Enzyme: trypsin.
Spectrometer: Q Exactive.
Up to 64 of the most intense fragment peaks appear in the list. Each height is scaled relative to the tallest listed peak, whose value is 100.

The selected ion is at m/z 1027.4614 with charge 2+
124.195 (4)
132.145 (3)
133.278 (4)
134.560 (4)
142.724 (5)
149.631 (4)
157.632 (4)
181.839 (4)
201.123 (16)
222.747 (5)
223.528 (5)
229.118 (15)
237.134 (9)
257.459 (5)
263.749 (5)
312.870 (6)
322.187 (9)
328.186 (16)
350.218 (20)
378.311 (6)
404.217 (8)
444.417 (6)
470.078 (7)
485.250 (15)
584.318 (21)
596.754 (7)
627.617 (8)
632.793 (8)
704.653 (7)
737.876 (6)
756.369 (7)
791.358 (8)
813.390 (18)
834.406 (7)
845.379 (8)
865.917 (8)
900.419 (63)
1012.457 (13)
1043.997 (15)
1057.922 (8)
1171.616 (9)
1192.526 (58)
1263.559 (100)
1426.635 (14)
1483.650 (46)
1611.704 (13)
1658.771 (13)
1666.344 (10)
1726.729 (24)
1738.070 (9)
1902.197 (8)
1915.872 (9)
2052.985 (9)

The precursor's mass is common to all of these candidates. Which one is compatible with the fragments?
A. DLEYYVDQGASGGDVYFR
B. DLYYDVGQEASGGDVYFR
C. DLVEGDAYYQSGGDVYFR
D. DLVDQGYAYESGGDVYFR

D; DLVDQGYAYESGGDVYFR.

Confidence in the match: 99%
Assigned peaks: 201.123 [a2+]; 229.118 [b2+]; 322.187 [y2+]; 328.186 [b3+]; 485.250 [y3+]; 584.318 [y4+]; 756.369 [y6+]; 791.358 [b7+]; 813.390 [y7+]; 900.419 [y8+]; 1192.526 [y10+]; 1263.559 [y11+]; 1426.635 [y12+]; 1483.650 [y13+]; 1611.704 [y14+]; 1726.729 [y15+]